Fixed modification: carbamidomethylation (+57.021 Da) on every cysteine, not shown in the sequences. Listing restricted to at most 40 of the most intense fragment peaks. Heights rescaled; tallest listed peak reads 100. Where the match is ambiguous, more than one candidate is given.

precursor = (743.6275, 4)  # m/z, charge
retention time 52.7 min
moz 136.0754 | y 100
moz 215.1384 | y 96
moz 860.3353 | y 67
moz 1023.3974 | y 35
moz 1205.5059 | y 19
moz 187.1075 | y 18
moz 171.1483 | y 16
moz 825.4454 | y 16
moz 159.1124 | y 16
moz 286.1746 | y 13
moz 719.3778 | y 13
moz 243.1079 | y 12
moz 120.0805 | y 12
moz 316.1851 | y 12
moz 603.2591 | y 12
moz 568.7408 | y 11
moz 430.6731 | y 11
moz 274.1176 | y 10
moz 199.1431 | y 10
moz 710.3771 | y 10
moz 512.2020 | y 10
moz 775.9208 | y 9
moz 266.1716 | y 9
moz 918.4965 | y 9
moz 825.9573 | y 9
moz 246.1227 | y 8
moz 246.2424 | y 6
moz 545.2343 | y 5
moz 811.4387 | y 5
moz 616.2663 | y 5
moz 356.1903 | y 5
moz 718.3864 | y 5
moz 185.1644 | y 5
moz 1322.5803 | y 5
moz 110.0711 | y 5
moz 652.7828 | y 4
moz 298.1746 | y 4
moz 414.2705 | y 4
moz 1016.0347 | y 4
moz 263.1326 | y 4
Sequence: RMPCAEDYLSVVLNQLCVLHEKTPV - highly likely, 90%
Mods: only the fixed ones
Elemental formula: C129H211N35O39S3
Backbone bonds with an ion: 11 of 24
From protein: Albumin (ALB, P02768)
Species: Homo sapiens
Residues the ladder does not order: R1-C4, E6-D7, S10-V11, N14-L19, H20-K22, P24-V25
Peak annotations:
moz 136.0754 | y 100 | assignment immonium Y
moz 215.1384 | y 96 | assignment y2
moz 860.3353 | y 67 | assignment b7
moz 1023.3974 | y 35 | assignment b8
moz 1205.5059 | y 19 | assignment b10-H2O
moz 187.1075 | y 18 | assignment int SV
moz 171.1483 | y 16 | assignment int VV-CO
moz 825.4454 | y 16 | assignment y14^2
moz 159.1124 | y 16 | assignment int SV-CO
moz 286.1746 | y 13 | assignment int SVV
moz 719.3778 | y 13 | assignment y12^2
moz 243.1079 | y 12 | assignment int NQ
moz 120.0805 | y 12 | assignment none
moz 316.1851 | y 12 | assignment y3
moz 603.2591 | y 12 | assignment b10-H2O^2
moz 568.7408 | y 11 | assignment b9^2
moz 430.6731 | y 11 | assignment b7^2
moz 274.1176 | y 10 | assignment none
moz 199.1431 | y 10 | assignment int VV
moz 710.3771 | y 10 | assignment y6
moz 512.2020 | y 10 | assignment b8^2
moz 775.9208 | y 9 | assignment y13^2
moz 266.1716 | y 9 | assignment none
moz 918.4965 | y 9 | assignment y16^2
moz 825.9573 | y 9 | assignment none
moz 246.1227 | y 8 | assignment none
moz 246.2424 | y 6 | assignment none
moz 545.2343 | y 5 | assignment b4
moz 811.4387 | y 5 | assignment none
moz 616.2663 | y 5 | assignment b5
moz 356.1903 | y 5 | assignment int LNQ
moz 718.3864 | y 5 | assignment none
moz 185.1644 | y 5 | assignment none
moz 1322.5803 | y 5 | assignment b11
moz 110.0711 | y 5 | assignment immonium H
moz 652.7828 | y 4 | assignment b11-H2O^2
moz 298.1746 | y 4 | assignment y3-H2O
moz 414.2705 | y 4 | assignment none
moz 1016.0347 | y 4 | assignment none
moz 263.1326 | y 4 | assignment none

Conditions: Species: Homo sapiens. Sample details: material: urine; clinical group: healthy; extract: protein fraction (ultrafiltration retentate, digested); fraction: fraction 7-9; method: LC-MS/MS, Q Exactive. Fragmentation type: HCD.